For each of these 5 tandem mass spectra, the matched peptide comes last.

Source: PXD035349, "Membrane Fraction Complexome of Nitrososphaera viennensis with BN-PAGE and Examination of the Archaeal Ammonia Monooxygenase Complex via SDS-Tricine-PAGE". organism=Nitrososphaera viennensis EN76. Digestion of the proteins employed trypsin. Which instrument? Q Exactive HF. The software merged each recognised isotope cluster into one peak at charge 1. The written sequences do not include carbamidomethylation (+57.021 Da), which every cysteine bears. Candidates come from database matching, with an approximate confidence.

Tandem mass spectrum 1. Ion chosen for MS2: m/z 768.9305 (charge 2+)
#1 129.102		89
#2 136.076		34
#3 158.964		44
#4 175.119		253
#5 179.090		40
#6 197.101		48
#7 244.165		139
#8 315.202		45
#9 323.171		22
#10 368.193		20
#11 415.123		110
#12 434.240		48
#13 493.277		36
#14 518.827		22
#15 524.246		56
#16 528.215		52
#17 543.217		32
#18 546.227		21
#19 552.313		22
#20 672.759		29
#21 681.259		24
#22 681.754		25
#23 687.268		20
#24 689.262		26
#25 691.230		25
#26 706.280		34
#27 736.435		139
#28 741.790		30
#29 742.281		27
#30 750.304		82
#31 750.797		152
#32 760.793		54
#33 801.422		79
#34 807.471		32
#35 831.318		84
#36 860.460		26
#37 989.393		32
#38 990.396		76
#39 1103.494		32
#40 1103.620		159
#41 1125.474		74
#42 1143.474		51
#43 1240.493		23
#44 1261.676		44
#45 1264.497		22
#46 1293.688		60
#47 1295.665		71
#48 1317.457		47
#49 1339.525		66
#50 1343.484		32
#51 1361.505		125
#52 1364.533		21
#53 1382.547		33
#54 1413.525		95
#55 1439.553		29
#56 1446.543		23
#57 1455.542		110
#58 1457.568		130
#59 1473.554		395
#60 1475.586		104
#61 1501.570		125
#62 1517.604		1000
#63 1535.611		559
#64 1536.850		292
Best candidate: KFSAPAQAPPQVAPK
Estimated probability: 0.90
Theoretical neutral mass: 1535.8460 Da; Residues whose order the peaks leave open: K1-A4, P5-Q7, P9-V12, P14-K15
Fragment matches:
#1 129.102		89 (y1-18)
#2 136.076		34 (unassigned)
#3 158.964		44 (unassigned)
#4 175.119		253 (unassigned)
#5 179.090		40 (unassigned)
#6 197.101		48 (unassigned)
#7 244.165		139 (y2)
#8 315.202		45 (y3)
#9 323.171		22 (unassigned)
#10 368.193		20 (unassigned)
#11 415.123		110 (unassigned)
#12 434.240		48 (b4)
#13 493.277		36 (unassigned)
#14 518.827		22 (unassigned)
#15 524.246		56 (unassigned)
#16 528.215		52 (unassigned)
#17 543.217		32 (unassigned)
#18 546.227		21 (unassigned)
#19 552.313		22 (y11^2+)
#20 672.759		29 (unassigned)
#21 681.259		24 (unassigned)
#22 681.754		25 (unassigned)
#23 687.268		20 (unassigned)
#24 689.262		26 (unassigned)
#25 691.230		25 (unassigned)
#26 706.280		34 (unassigned)
#27 736.435		139 (y7)
#28 741.790		30 (unassigned)
#29 742.281		27 (unassigned)
#30 750.304		82 (unassigned)
#31 750.797		152 (unassigned)
#32 760.793		54 (unassigned)
#33 801.422		79 (b8)
#34 807.471		32 (y8)
#35 831.318		84 (unassigned)
#36 860.460		26 (unassigned)
#37 989.393		32 (unassigned)
#38 990.396		76 (unassigned)
#39 1103.494		32 (unassigned)
#40 1103.620		159 (y11)
#41 1125.474		74 (unassigned)
#42 1143.474		51 (unassigned)
#43 1240.493		23 (unassigned)
#44 1261.676		44 (unassigned)
#45 1264.497		22 (unassigned)
#46 1293.688		60 (b13)
#47 1295.665		71 (unassigned)
#48 1317.457		47 (unassigned)
#49 1339.525		66 (unassigned)
#50 1343.484		32 (unassigned)
#51 1361.505		125 (unassigned)
#52 1364.533		21 (unassigned)
#53 1382.547		33 (unassigned)
#54 1413.525		95 (unassigned)
#55 1439.553		29 (unassigned)
#56 1446.543		23 (unassigned)
#57 1455.542		110 (unassigned)
#58 1457.568		130 (unassigned)
#59 1473.554		395 (unassigned)
#60 1475.586		104 (unassigned)
#61 1501.570		125 (unassigned)
#62 1517.604		1000 (unassigned)
#63 1535.611		559 (unassigned)
#64 1536.850		292 (precursor)

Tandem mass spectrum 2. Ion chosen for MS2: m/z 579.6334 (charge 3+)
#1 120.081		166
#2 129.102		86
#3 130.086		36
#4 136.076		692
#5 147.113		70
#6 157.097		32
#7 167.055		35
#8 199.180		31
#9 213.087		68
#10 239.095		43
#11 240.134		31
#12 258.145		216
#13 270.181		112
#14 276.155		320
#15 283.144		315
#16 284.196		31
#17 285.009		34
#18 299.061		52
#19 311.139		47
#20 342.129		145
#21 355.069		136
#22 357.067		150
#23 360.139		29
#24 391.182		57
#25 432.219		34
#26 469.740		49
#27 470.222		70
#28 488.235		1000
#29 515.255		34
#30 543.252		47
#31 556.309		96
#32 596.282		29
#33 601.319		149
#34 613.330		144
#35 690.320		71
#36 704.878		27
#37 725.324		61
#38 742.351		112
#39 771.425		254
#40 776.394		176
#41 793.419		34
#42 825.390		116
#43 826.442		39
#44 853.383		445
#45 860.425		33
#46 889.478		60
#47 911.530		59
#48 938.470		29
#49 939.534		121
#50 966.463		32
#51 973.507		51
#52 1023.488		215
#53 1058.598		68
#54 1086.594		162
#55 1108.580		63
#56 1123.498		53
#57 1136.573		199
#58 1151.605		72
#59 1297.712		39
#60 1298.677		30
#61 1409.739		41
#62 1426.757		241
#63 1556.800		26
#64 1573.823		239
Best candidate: YFEREQIGLIPDEK
Estimated probability: 0.99
Theoretical neutral mass: 1735.8781 Da; Residues whose order the peaks leave open: none
Fragment matches:
#1 120.081		166 (imm F)
#2 129.102		86 (y1-18)
#3 130.086		36 (y1-17)
#4 136.076		692 (imm Y)
#5 147.113		70 (y1)
#6 157.097		32 (unassigned)
#7 167.055		35 (unassigned)
#8 199.180		31 (unassigned)
#9 213.087		68 (int PD)
#10 239.095		43 (unassigned)
#11 240.134		31 (unassigned)
#12 258.145		216 (y2-18)
#13 270.181		112 (unassigned)
#14 276.155		320 (y2)
#15 283.144		315 (a2)
#16 284.196		31 (int IGL)
#17 285.009		34 (unassigned)
#18 299.061		52 (unassigned)
#19 311.139		47 (b2)
#20 342.129		145 (int PDE)
#21 355.069		136 (unassigned)
#22 357.067		150 (unassigned)
#23 360.139		29 (unassigned)
#24 391.182		57 (y3)
#25 432.219		34 (unassigned)
#26 469.740		49 (unassigned)
#27 470.222		70 (y4-18)
#28 488.235		1000 (y4)
#29 515.255		34 (unassigned)
#30 543.252		47 (int EREQ)
#31 556.309		96 (unassigned)
#32 596.282		29 (b4)
#33 601.319		149 (y5)
#34 613.330		144 (unassigned)
#35 690.320		71 (unassigned)
#36 704.878		27 (y12-18^2+)
#37 725.324		61 (b5)
#38 742.351		112 (unassigned)
#39 771.425		254 (y7)
#40 776.394		176 (unassigned)
#41 793.419		34 (unassigned)
#42 825.390		116 (a6)
#43 826.442		39 (unassigned)
#44 853.383		445 (b6)
#45 860.425		33 (unassigned)
#46 889.478		60 (unassigned)
#47 911.530		59 (unassigned)
#48 938.470		29 (a7)
#49 939.534		121 (unassigned)
#50 966.463		32 (b7)
#51 973.507		51 (unassigned)
#52 1023.488		215 (b8)
#53 1058.598		68 (unassigned)
#54 1086.594		162 (unassigned)
#55 1108.580		63 (a9)
#56 1123.498		53 (unassigned)
#57 1136.573		199 (b9)
#58 1151.605		72 (unassigned)
#59 1297.712		39 (y11)
#60 1298.677		30 (unassigned)
#61 1409.739		41 (y12-17)
#62 1426.757		241 (y12)
#63 1556.800		26 (y13-17)
#64 1573.823		239 (y13)

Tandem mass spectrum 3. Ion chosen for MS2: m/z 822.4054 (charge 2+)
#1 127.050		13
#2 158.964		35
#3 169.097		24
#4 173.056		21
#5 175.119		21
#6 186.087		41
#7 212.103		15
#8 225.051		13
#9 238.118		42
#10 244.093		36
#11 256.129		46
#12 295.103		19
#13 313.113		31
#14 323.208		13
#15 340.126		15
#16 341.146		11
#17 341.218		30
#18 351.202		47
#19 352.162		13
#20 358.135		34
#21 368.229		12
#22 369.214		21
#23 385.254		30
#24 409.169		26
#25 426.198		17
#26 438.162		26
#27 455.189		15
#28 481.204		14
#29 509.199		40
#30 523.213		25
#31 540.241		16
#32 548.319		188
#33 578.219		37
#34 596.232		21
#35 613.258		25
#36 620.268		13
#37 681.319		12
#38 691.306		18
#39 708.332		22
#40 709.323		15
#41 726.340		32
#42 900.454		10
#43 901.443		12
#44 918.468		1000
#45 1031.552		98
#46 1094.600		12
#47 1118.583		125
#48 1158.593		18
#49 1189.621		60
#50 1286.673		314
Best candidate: GDANPASIPGTDYPIR
Estimated probability: 0.99
Theoretical neutral mass: 1642.7951 Da; Residues whose order the peaks leave open: G1-D2, P9-D12, P14-I15
Fragment matches:
#1 127.050		13 (unassigned)
#2 158.964		35 (unassigned)
#3 169.097		24 (int PA)
#4 173.056		21 (b2)
#5 175.119		21 (y1)
#6 186.087		41 (int AN)
#7 212.103		15 (int NP)
#8 225.051		13 (unassigned)
#9 238.118		42 (int PAS-18)
#10 244.093		36 (b3)
#11 256.129		46 (int PAS)
#12 295.103		19 (unassigned)
#13 313.113		31 (unassigned)
#14 323.208		13 (unassigned)
#15 340.126		15 (b4-18)
#16 341.146		11 (unassigned)
#17 341.218		30 (unassigned)
#18 351.202		47 (unassigned)
#19 352.162		13 (unassigned)
#20 358.135		34 (b4)
#21 368.229		12 (y3-17)
#22 369.214		21 (int PASI)
#23 385.254		30 (y3)
#24 409.169		26 (unassigned)
#25 426.198		17 (unassigned)
#26 438.162		26 (b5-17)
#27 455.189		15 (b5)
#28 481.204		14 (unassigned)
#29 509.199		40 (b6-17)
#30 523.213		25 (unassigned)
#31 540.241		16 (unassigned)
#32 548.319		188 (y4)
#33 578.219		37 (unassigned)
#34 596.232		21 (b7-17)
#35 613.258		25 (b7)
#36 620.268		13 (unassigned)
#37 681.319		12 (unassigned)
#38 691.306		18 (unassigned)
#39 708.332		22 (b8-18)
#40 709.323		15 (unassigned)
#41 726.340		32 (b8)
#42 900.454		10 (y8-18)
#43 901.443		12 (y8-17)
#44 918.468		1000 (y8)
#45 1031.552		98 (y9)
#46 1094.600		12 (unassigned)
#47 1118.583		125 (y10)
#48 1158.593		18 (unassigned)
#49 1189.621		60 (y11)
#50 1286.673		314 (y12)

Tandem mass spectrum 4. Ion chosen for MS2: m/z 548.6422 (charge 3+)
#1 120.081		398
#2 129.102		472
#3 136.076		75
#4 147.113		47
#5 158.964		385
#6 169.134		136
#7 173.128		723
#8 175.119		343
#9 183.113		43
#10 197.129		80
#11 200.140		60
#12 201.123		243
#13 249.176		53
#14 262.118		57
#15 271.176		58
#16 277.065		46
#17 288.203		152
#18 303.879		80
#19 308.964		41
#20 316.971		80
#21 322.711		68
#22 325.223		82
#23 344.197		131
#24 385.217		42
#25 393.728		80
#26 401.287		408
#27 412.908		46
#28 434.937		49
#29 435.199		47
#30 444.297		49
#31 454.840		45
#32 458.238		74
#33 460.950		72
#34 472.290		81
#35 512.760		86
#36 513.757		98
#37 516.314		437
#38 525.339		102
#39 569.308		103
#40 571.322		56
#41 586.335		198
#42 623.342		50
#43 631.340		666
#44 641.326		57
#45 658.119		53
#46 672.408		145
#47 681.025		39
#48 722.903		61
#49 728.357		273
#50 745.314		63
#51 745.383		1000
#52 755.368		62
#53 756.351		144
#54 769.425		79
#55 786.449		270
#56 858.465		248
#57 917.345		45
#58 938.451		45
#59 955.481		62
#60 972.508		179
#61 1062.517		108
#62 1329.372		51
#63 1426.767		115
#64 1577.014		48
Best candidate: TVKPVFNLNDDIIR
Estimated probability: 0.99
Theoretical neutral mass: 1642.9043 Da; Residues whose order the peaks leave open: T1-V2, K3-V5
Fragment matches:
#1 120.081		398 (imm F)
#2 129.102		472 (unassigned)
#3 136.076		75 (unassigned)
#4 147.113		47 (unassigned)
#5 158.964		385 (unassigned)
#6 169.134		136 (int PV-28)
#7 173.128		723 (a2)
#8 175.119		343 (y1)
#9 183.113		43 (b2-18)
#10 197.129		80 (int PV)
#11 200.140		60 (unassigned)
#12 201.123		243 (b2)
#13 249.176		53 (unassigned)
#14 262.118		57 (int FN)
#15 271.176		58 (y2-17)
#16 277.065		46 (unassigned)
#17 288.203		152 (y2)
#18 303.879		80 (unassigned)
#19 308.964		41 (unassigned)
#20 316.971		80 (unassigned)
#21 322.711		68 (unassigned)
#22 325.223		82 (int VKP)
#23 344.197		131 (int PVF)
#24 385.217		42 (b7-17^2+)
#25 393.728		80 (b7^2+)
#26 401.287		408 (y3)
#27 412.908		46 (unassigned)
#28 434.937		49 (unassigned)
#29 435.199		47 (unassigned)
#30 444.297		49 (unassigned)
#31 454.840		45 (unassigned)
#32 458.238		74 (int PVFN)
#33 460.950		72 (unassigned)
#34 472.290		81 (int KPVF)
#35 512.760		86 (unassigned)
#36 513.757		98 (unassigned)
#37 516.314		437 (y4)
#38 525.339		102 (b5)
#39 569.308		103 (unassigned)
#40 571.322		56 (int PVFNL)
#41 586.335		198 (unassigned)
#42 623.342		50 (unassigned)
#43 631.340		666 (y5)
#44 641.326		57 (unassigned)
#45 658.119		53 (unassigned)
#46 672.408		145 (b6)
#47 681.025		39 (unassigned)
#48 722.903		61 (unassigned)
#49 728.357		273 (y6-17)
#50 745.314		63 (unassigned)
#51 745.383		1000 (y6)
#52 755.368		62 (unassigned)
#53 756.351		144 (unassigned)
#54 769.425		79 (b7-17)
#55 786.449		270 (b7)
#56 858.465		248 (y7)
#57 917.345		45 (unassigned)
#58 938.451		45 (unassigned)
#59 955.481		62 (y8-17)
#60 972.508		179 (y8)
#61 1062.517		108 (unassigned)
#62 1329.372		51 (unassigned)
#63 1426.767		115 (y12-17)
#64 1577.014		48 (unassigned)

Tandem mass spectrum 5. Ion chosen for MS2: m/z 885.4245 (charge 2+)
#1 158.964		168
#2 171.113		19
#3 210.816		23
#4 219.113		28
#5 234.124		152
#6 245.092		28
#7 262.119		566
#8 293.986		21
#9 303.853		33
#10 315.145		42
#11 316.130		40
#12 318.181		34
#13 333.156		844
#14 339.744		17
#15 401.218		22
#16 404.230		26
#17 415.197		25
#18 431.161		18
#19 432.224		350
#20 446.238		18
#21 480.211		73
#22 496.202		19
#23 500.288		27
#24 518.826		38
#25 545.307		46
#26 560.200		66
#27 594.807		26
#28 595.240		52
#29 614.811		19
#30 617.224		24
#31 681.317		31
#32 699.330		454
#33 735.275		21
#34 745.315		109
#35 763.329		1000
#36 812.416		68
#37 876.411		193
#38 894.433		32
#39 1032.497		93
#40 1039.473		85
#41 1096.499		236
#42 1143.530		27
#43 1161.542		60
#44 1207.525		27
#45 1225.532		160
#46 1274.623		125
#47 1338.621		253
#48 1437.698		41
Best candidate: NFAVIEGYIPADM(+15.99)EGK
Estimated probability: 0.99
Theoretical neutral mass: 1768.8342 Da; Residues whose order the peaks leave open: N1-F2, P10-A11, M13-K16
Fragment matches:
#1 158.964		168 (unassigned)
#2 171.113		19 (int AV)
#3 210.816		23 (unassigned)
#4 219.113		28 (int FA)
#5 234.124		152 (a2)
#6 245.092		28 (b2-17)
#7 262.119		566 (b2)
#8 293.986		21 (unassigned)
#9 303.853		33 (unassigned)
#10 315.145		42 (b3-18)
#11 316.130		40 (b3-17)
#12 318.181		34 (int FAV)
#13 333.156		844 (b3)
#14 339.744		17 (unassigned)
#15 401.218		22 (unassigned)
#16 404.230		26 (a4)
#17 415.197		25 (b4-17)
#18 431.161		18 (int PADM(+15.99))
#19 432.224		350 (b4)
#20 446.238		18 (unassigned)
#21 480.211		73 (y4)
#22 496.202		19 (unassigned)
#23 500.288		27 (unassigned)
#24 518.826		38 (unassigned)
#25 545.307		46 (b5)
#26 560.200		66 (int PADM(+15.99)E)
#27 594.807		26 (unassigned)
#28 595.240		52 (y5)
#29 614.811		19 (unassigned)
#30 617.224		24 (int PADM(+15.99)EG)
#31 681.317		31 (unassigned)
#32 699.330		454 (y7-64)
#33 735.275		21 (unassigned)
#34 745.315		109 (y7-18)
#35 763.329		1000 (y7)
#36 812.416		68 (y8-64)
#37 876.411		193 (y8)
#38 894.433		32 (b8)
#39 1032.497		93 (y10-64)
#40 1039.473		85 (y9)
#41 1096.499		236 (y10)
#42 1143.530		27 (unassigned)
#43 1161.542		60 (y11-64)
#44 1207.525		27 (y11-18)
#45 1225.532		160 (y11)
#46 1274.623		125 (y12-64)
#47 1338.621		253 (y12)
#48 1437.698		41 (unassigned)